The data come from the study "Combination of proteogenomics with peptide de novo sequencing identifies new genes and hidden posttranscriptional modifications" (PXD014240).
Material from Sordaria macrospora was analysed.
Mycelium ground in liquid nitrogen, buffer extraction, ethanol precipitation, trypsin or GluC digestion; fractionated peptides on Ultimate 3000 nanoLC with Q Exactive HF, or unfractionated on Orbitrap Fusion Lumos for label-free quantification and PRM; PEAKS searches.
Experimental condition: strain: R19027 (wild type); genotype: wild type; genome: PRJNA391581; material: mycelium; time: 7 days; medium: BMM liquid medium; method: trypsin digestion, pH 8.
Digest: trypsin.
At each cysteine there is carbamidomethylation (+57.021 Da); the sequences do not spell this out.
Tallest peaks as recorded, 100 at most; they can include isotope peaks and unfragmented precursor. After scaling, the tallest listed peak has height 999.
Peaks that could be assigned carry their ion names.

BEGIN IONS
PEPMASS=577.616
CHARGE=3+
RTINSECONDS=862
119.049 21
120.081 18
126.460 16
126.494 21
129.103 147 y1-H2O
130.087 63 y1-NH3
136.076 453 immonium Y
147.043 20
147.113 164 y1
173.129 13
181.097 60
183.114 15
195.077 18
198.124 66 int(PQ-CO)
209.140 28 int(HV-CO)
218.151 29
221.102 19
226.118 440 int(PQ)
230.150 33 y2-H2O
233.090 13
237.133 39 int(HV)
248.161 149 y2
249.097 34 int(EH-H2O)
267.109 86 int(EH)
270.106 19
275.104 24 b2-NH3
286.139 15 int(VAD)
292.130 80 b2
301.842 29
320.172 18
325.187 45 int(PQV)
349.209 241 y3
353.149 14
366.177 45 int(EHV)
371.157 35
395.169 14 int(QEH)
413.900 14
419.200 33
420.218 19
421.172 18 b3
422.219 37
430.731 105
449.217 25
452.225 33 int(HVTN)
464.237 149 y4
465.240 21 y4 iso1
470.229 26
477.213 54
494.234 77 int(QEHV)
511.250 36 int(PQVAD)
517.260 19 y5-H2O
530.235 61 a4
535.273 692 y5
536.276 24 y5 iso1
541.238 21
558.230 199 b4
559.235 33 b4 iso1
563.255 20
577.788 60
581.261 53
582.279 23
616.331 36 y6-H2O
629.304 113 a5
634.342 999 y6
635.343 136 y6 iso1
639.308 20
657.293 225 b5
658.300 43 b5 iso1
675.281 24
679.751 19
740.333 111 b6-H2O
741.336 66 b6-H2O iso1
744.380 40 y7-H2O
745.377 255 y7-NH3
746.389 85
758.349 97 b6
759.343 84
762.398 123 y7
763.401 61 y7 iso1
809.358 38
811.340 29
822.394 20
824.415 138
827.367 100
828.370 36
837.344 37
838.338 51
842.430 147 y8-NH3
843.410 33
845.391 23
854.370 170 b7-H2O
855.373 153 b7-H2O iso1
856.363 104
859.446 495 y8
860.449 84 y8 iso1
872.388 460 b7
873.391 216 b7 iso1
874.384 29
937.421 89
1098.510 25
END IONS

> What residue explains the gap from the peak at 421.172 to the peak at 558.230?
The distance between the peaks is 137.058, which fits the residue mass of histidine (H), 137.059.

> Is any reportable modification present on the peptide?
No, none to report.

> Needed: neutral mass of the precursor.
Result 1729.826 Da; calc: (m/z − 1.00728) × 3.

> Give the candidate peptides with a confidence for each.
* YQEHVTNPQVADTTK (0.99)

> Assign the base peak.
The m/z 634.342 peak is y6, meaning the last 6 residues (VADTTK), charge 1+.

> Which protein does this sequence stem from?
Serine hydrolase domain-containing protein (SMACR_03778, A0A8S8ZE55), residues 123 to 137.

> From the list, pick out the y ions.
y1, y2, y3, y4, y5, y6, y7 and y8.